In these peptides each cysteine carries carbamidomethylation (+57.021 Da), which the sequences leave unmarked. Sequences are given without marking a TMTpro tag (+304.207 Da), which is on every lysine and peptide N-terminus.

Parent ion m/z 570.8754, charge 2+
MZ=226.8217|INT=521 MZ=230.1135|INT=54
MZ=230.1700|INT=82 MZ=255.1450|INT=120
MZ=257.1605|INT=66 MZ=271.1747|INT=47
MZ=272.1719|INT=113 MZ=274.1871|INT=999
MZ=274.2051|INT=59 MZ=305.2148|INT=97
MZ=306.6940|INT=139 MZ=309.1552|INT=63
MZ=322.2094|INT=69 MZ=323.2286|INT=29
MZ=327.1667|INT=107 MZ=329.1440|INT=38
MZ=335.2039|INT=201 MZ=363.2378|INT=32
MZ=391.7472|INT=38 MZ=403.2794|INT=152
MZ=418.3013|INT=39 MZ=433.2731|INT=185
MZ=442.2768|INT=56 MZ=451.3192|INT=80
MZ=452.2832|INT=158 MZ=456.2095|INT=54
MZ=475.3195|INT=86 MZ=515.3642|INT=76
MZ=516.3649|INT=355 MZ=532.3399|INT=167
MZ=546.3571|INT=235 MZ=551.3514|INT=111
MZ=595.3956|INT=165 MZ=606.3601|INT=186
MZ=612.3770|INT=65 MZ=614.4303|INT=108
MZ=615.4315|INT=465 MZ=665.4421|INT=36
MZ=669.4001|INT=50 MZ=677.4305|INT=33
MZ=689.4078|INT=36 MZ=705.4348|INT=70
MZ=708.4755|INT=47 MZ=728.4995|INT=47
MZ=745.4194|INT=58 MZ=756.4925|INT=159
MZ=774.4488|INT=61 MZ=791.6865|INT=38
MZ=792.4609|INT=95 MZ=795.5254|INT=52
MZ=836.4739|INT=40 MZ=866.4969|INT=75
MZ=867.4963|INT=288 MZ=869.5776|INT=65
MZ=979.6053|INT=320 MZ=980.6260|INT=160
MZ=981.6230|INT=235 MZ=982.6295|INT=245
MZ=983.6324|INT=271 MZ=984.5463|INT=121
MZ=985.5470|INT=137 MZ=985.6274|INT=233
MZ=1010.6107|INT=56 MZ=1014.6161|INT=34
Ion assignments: 272.1719 (y2); 595.3956 (y5); 708.4755 (y6); 433.2731 (b1); 546.3571 (b2); 756.4925 (b4); 869.5776 (b5); 255.1450 (y2-17); 728.4995 (a4); 305.2148 (intact tag)
Putative IDs:
- QIPLIPR (probable, 90%)
Modified residues: only the fixed ones | Theoretical neutral mass: 1139.7351 Da | Mass error: +1.0 ppm | Intensity explained: 14% | Bonds covered: 4 of 6 | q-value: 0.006 | Protein's organism: Bdellovibrio bacteriovorus | Precursor neutral mass: 1139.736 Da | Residues the ladder does not order: P3-L4, P6-R7

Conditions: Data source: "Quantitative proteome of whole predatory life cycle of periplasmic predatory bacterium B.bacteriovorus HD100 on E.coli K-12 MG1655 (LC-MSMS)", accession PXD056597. The sample material stems from Bdellovibrio bacteriovorus HD100. Cleavage enzyme: trypsin. Spectrometer: Orbitrap Fusion Lumos.